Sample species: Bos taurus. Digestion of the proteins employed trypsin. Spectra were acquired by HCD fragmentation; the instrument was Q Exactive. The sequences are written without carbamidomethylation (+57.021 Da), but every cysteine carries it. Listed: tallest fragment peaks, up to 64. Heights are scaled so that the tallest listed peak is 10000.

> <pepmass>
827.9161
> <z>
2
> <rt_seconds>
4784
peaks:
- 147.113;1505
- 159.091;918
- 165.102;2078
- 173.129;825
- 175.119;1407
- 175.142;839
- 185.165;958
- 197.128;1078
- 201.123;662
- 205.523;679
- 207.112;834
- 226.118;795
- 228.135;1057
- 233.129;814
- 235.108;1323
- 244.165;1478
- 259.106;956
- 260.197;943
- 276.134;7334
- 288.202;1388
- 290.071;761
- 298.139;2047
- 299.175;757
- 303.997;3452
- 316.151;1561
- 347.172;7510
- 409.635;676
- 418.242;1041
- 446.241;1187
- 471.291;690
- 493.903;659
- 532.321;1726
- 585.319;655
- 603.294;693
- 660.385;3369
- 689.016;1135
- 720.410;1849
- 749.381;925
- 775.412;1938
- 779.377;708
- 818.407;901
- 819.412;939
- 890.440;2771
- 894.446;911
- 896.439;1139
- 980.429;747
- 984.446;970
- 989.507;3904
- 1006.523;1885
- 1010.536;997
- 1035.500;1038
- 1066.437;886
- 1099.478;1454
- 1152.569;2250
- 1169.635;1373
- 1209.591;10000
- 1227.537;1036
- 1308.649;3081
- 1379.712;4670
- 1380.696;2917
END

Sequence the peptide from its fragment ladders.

The neutral mass calculated from the precursor m/z 827.9161 and charge 2+ is 1653.818 Da.

y series, read from the C-terminus, starting from water plus a proton (19.018):
y1 175.119: +156.101 = R
y2 288.202: +113.083 = L/I
y4 532.321: +244.119 = maybe F + P, or L/I + M; order not shown
y5 660.385: +128.064 = Q
y6 775.412: +115.027 = D
y7 890.440: +115.028 = D
y8 989.507: +99.067 = V
y9 1152.569: +163.062 = Y
y10 1209.591: +57.022 = G
y11 1308.649: +99.058 = V
What remains between the final y ion and the whole peptide (MH+)? 346.18 = a stretch that the mass alone does not identify

b series, read from the N-terminus, starting from a proton (1.007):
b2 276.134: +275.127 = maybe F + Q, or K + M(+15.99); order not shown
b3 347.172: +71.038 = A
b4 446.241: +99.069 = V

Combined: [gap 275.127]AVGYVDDQ[gap 244.119]LR. These steps give only the mass of each gap. Each L may be isoleucine.

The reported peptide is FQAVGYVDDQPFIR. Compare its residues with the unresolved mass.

275.127 Da is FQ, whose residues add up to 275.127.
244.119 Da is PF, whose residues add up to 244.121.
Peptide mass: 1653.815 Da (calculated).

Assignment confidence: firm
Peak assignments:
1209.591 → y10
347.172 → b3
276.134 → b2
989.507 → y8
660.385 → y5
1308.649 → y11
890.440 → y7
1152.569 → y9
775.412 → y6
532.321 → y4
175.119 → y1
288.202 → y2
446.241 → b4
228.135 → internal-AVG
418.242 → y3-NH3
259.106 → b2-NH3
226.118 → internal-QP
299.175 → internal-QAV